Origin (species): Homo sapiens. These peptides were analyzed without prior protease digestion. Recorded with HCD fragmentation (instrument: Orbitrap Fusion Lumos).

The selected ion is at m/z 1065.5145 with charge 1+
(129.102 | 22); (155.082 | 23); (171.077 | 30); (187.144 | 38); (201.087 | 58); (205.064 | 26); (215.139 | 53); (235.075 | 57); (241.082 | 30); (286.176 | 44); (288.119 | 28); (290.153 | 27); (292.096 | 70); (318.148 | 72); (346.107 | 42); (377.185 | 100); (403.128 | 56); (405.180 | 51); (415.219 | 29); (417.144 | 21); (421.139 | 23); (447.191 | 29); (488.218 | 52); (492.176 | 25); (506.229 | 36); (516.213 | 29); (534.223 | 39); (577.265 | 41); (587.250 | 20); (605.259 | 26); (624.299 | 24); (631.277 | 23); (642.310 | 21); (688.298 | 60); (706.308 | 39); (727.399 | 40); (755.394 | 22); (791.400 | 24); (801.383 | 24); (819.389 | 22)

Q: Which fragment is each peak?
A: {"215.139": "b2+ +TL", "286.176": "b3+ +A", "415.219": "b4+ +E", "706.308": "b7+ +SM(+15.99)G", "819.389": "b8+ +I", "631.277": "b6-H2O+", "642.310": "b7-CH4SO+", "688.298": "b7-H2O+", "755.394": "b8-CH4SO+", "801.383": "b8-H2O+", "187.144": "a2+", "791.400": "a8+", "288.119": "internal AES", "292.096": "internal SM(+15.99)G", "318.148": "internal M(+15.99)GI", "405.180": "internal SM(+15.99)GI", "421.139": "internal ESM(+15.99)G", "447.191": "internal M(+15.99)GIE"}

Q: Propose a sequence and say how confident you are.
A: {"TLAESM(+15.99)GIEV": 0.99}

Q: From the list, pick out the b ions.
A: b2, b3, b4, b7 and b8.

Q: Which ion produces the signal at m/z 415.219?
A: m/z 415.219 represents b4+, namely the first 4 residues (TLAE), charge 1+.

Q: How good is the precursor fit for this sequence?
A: The calculated m/z is 1065.5133, so the error is +1.2 ppm.